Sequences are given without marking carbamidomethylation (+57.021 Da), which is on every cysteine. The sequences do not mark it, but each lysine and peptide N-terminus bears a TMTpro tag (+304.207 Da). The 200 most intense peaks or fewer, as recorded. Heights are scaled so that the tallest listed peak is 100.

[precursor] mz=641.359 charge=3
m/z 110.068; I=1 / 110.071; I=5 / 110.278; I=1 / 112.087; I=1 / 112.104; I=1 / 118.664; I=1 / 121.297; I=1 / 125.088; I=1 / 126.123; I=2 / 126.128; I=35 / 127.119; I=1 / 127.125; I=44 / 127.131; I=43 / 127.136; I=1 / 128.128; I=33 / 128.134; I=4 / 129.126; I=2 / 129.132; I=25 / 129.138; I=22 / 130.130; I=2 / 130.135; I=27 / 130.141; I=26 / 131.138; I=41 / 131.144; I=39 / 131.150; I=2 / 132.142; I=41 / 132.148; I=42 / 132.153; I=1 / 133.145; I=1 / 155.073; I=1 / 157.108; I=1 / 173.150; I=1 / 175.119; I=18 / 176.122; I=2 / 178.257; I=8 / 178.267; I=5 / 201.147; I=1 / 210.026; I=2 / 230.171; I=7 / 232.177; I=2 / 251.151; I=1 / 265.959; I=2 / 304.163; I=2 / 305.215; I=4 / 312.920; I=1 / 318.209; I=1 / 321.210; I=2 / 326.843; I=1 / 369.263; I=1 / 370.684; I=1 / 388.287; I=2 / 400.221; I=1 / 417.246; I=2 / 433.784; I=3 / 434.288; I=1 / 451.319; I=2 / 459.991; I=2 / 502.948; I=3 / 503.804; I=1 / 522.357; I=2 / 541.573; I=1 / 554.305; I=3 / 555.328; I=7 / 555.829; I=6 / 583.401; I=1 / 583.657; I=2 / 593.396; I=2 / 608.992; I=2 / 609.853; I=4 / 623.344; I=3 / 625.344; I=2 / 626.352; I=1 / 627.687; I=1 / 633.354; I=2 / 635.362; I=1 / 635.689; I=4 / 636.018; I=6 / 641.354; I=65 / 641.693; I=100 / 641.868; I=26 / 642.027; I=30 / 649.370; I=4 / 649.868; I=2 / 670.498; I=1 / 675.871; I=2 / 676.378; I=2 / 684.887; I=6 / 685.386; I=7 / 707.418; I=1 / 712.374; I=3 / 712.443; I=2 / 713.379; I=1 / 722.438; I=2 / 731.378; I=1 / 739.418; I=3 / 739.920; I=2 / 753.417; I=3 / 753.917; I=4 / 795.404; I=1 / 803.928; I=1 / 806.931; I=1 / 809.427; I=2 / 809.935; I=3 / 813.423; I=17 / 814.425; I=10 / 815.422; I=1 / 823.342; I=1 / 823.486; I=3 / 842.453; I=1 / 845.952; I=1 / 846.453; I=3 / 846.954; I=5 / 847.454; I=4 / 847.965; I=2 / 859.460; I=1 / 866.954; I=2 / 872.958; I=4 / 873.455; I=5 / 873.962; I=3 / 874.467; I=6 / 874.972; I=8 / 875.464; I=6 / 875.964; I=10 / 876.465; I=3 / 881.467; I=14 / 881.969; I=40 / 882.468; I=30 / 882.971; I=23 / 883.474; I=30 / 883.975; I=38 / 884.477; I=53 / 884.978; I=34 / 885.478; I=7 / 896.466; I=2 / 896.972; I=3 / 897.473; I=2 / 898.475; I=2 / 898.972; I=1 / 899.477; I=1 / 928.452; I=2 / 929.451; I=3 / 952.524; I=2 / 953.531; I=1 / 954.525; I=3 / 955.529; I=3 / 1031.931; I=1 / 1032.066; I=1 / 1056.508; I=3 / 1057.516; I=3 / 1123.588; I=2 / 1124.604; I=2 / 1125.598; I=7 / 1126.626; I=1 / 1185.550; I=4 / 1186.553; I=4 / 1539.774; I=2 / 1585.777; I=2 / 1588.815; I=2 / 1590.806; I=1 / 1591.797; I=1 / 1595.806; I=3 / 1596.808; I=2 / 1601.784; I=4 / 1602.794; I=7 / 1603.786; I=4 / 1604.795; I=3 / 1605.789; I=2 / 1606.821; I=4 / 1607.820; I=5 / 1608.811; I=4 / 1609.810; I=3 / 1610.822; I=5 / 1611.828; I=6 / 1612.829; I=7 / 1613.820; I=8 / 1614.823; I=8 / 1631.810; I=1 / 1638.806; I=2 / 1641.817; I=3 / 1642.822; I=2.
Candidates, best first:
1. KEQDTSAHLER	99%
Molecular formula: C69[13C]14H138N20[15N]4O27
Calculated monoisotopic mass: 1921.0514 Da
Backbone bonds with an ion: 10 of 10
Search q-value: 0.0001
Interpreted peaks: imm H = 110.071, imm R-NH3 = 112.087, reporter ion = 126.123, reporter ion = 126.128, reporter ion = 127.119, reporter ion = 127.125, reporter ion = 127.131, reporter ion = 127.136, reporter ion = 128.128, reporter ion = 128.134, reporter ion = 129.126, reporter ion = 129.132, reporter ion = 129.138, reporter ion = 130.130, reporter ion = 130.135, reporter ion = 130.141, reporter ion = 131.138, reporter ion = 131.144, reporter ion = 131.150, reporter ion = 132.142, reporter ion = 132.148, reporter ion = 132.153, reporter ion = 133.145, y_1-H2O = 157.108, y_1 = 175.119, y_1 iso1 = 176.122, y_2 = 304.163, whole tag = 305.215, b_1^2+ = 369.263, y_3-NH3 = 400.221, y_3 = 417.246, b_2^2+ = 433.784, b_2^2+ iso1 = 434.288, y_4 = 554.305, b_4^2+ = 555.328, b_4^2+ iso1 = 555.829, y_5 = 625.344, y_5 iso1 = 626.352, precursor-H2O^3+ = 635.362, precursor-NH3^3+ = 635.689, precursor-NH3^3+ iso1 = 636.018, b_6^2+ = 649.370, b_6^2+ iso1 = 649.868, b_7-NH3^2+ = 676.378, b_7^2+ = 684.887, b_7^2+ iso1 = 685.386, y_6 = 712.374, y_6 iso1 = 713.379, b_8^2+ = 753.417, b_8^2+ iso1 = 753.917, y_7-H2O = 795.404, y_7 = 813.423, y_7 iso1 = 814.425, y_7 iso2 = 815.422, y_8 = 928.452, y_8 iso1 = 929.451, y_9 = 1056.508, y_9 iso1 = 1057.516, y_10 = 1185.550, y_10 iso1 = 1186.553

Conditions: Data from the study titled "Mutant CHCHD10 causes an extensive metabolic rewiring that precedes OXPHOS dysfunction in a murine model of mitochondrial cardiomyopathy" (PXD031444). Source organism: Mus musculus. Experimental condition: material: heart. The digesting enzyme was trypsin. Measured on Orbitrap Fusion Lumos (HCD).